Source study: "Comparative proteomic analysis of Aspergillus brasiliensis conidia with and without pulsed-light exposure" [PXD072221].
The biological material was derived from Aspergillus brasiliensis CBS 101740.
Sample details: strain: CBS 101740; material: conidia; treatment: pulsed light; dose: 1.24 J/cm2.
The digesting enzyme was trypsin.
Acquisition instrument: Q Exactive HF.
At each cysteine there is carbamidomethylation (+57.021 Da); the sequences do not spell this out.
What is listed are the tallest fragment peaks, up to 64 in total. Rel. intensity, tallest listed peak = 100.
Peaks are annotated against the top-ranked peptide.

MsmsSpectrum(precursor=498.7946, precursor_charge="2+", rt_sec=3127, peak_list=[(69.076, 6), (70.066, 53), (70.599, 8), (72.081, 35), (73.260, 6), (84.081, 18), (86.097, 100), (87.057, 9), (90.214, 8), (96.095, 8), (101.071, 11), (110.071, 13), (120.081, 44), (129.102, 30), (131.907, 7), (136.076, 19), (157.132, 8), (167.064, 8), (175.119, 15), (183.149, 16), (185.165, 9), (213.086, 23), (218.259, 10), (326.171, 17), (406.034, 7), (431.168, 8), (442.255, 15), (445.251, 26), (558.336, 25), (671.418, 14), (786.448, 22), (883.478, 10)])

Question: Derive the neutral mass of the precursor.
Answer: (m/z − 1.00728) × 2 = 995.575 Da.

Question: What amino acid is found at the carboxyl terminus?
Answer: Arginine, written R.

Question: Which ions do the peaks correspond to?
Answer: 70.066 is immonium P | 72.081 is immonium V | 86.097 is immonium L/I | 87.057 is immonium N | 175.119 is y1 | 183.149 is a2 | 213.086 is int(PD) | 326.171 is b3 | 442.255 is y8^2 | 445.251 is y4 | 558.336 is y5 | 671.418 is y6 | 786.448 is y7

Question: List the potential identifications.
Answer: {"LPDLIGVNR": "99%"}

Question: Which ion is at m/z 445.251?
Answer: It is y4 at m/z 445.251: the last 4 residues (GVNR), charge 1+.

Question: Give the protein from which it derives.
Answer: Enoyl-CoA hydratase (ASPBRDRAFT_115560, A0A1L9UWK9), residues 184 to 192.

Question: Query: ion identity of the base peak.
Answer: What appears at m/z 86.097 is immonium L/I, namely the immonium ion of leucine or isoleucine.

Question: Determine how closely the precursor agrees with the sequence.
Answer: That is an error of -1.7 ppm, since the calculated m/z is 498.7955.